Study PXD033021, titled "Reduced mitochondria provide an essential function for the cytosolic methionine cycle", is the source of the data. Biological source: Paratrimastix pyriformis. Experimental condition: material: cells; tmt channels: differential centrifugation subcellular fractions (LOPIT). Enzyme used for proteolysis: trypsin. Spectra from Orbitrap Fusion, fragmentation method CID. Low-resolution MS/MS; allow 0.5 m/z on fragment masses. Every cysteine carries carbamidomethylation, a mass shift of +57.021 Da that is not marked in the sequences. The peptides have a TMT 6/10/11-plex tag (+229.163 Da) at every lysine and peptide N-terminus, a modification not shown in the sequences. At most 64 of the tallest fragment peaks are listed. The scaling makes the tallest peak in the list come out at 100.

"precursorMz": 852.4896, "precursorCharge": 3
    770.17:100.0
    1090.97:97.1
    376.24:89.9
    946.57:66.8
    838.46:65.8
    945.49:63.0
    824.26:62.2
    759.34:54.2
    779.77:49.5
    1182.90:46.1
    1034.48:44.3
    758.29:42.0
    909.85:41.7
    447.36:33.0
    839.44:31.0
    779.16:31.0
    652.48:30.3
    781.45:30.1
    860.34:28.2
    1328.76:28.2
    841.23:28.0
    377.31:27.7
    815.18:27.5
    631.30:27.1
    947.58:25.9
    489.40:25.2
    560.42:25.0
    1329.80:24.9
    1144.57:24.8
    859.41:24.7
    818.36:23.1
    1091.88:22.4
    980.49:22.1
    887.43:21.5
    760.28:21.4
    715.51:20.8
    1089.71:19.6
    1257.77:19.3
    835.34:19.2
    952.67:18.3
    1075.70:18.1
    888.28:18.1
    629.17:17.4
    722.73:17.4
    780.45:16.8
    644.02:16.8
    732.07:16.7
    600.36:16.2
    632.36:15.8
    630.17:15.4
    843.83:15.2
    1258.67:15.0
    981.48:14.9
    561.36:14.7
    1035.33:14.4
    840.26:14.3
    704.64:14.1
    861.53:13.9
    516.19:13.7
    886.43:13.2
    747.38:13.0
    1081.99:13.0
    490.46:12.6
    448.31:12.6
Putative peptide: LSGIFLTQGSAGTLAAGEYLK
Reliability: near certain
Monoisotopic mass: 2554.4412 Da
Precursor mass error: +2.2 ppm
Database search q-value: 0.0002
Neutral mass: 2554.447 Da
Order taken from the database: L1-I4, L6-Q8, G9-T13
Explained peaks: y1 (376.24) | y1 isotope (377.31) | y2 (489.40) | b4 (600.36) | b11-18^2 (644.02) | y3 (652.48) | b13^2 (732.07) | b5 (747.38) | y4 (781.45) | b15-18^2 (815.18) | b15^2 (824.26) | y5 (838.46) | y5 isotope (839.44) | b16^2 (859.41) | b18^2 (952.67) | y7 (980.49) | y7 isotope (981.48) | b19^2 (1034.48) | b8 (1089.71) | b20^2 (1090.97)